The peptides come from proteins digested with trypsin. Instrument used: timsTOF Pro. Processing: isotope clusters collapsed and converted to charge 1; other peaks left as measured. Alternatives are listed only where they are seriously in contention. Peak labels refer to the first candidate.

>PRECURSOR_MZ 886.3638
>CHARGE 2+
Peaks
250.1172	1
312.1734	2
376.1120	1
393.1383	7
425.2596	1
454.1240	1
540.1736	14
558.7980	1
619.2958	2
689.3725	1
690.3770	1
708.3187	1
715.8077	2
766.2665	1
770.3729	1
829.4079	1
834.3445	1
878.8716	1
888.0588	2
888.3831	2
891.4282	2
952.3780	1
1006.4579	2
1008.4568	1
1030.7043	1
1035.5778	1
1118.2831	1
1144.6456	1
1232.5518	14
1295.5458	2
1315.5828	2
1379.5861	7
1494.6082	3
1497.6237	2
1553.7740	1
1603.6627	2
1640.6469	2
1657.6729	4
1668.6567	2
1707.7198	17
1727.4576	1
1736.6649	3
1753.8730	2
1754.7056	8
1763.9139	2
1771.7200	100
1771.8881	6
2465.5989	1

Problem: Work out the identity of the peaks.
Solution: 250.1172 [a2] | 312.1734 [y2] | 376.1120 [b3-NH3] | 393.1383 [b3] | 425.2596 [y3] | 540.1736 [b4] | 689.3725 [y5] | 766.2665 [b6] | 891.4282 [y7] | 1006.4579 [y8] | 1232.5518 [y10] | 1315.5828 [y11-CH4SO] | 1379.5861 [y11] | 1494.6082 [y12] | 1640.6469 [y13-NH3] | 1657.6729 [y13] | 1771.7200 [p]

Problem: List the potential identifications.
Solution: NYDM[Oxidation]PEDSDTYLHR [99%]

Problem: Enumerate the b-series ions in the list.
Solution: b3, b4 and b6.

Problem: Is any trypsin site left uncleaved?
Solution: Missed cleavages: none.